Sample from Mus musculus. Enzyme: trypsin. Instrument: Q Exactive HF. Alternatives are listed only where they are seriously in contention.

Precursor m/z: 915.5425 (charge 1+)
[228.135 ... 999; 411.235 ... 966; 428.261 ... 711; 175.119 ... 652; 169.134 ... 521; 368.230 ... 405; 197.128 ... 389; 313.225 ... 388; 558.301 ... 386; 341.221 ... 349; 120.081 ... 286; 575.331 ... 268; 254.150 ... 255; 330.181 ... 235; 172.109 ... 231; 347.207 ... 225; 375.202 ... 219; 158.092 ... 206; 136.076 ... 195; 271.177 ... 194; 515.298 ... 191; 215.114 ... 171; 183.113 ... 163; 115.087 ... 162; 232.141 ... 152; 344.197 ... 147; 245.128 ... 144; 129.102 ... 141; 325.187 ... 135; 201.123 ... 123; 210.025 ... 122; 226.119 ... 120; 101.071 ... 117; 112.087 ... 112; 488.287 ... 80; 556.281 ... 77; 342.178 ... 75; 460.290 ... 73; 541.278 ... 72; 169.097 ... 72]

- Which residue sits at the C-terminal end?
  Arginine, symbol R.

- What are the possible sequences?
  AGVIFPVGR, probability 99%

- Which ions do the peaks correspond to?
  a2 101.071, immonium R-NH3 112.087, immonium F 120.081, internal PV-CO 169.134, y1 175.119, internal PV 197.128, b3 228.135, y2 232.141, internal FP 245.128, internal PVG 254.150, a4 313.225, b4 341.221, internal FPV 344.197, y4-NH3 411.235, y4 428.261, a5 460.290, b5 488.287, y5-NH3 558.301, y5 575.331

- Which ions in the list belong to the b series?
  b3, b4 and b5.

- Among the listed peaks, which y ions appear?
  y1, y2, y4 and y5.

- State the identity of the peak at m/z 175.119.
  m/z 175.119 is assigned as y1, that is, the last residue (R), charge 1+.

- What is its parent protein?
  Core histone macro-H2A.2 (Macroh2a2, Q8CCK0), residues 19 to 27 (shared; other genes: 2).